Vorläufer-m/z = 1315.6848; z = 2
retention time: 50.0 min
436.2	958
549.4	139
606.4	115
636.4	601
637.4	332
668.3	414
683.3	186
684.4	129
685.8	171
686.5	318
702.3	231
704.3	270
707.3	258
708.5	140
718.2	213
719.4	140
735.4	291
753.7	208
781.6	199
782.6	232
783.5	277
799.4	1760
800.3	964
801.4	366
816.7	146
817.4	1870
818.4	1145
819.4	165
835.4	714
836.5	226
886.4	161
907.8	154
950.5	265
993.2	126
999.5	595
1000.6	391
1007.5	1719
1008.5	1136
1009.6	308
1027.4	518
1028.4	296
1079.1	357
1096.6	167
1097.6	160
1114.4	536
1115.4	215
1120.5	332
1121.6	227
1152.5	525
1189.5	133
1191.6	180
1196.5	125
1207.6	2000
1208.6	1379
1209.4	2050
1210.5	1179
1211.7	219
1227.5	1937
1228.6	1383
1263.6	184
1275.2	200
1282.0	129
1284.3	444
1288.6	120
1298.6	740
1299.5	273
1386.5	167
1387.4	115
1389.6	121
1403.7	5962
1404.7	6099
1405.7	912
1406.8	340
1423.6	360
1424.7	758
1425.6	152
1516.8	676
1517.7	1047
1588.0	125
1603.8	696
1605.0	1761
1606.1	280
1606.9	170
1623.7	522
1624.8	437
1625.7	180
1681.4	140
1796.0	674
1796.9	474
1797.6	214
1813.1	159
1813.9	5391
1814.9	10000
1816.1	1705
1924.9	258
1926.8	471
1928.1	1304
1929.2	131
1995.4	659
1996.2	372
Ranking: no confident match

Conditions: Recorded for this sample: organism: Schizosaccharomyces pombe; treatment: mock pull-down. The proteins underwent trypsin digestion. Spectra from LTQ Orbitrap, fragmentation method CID. Fragment tolerance: 0.5 m/z.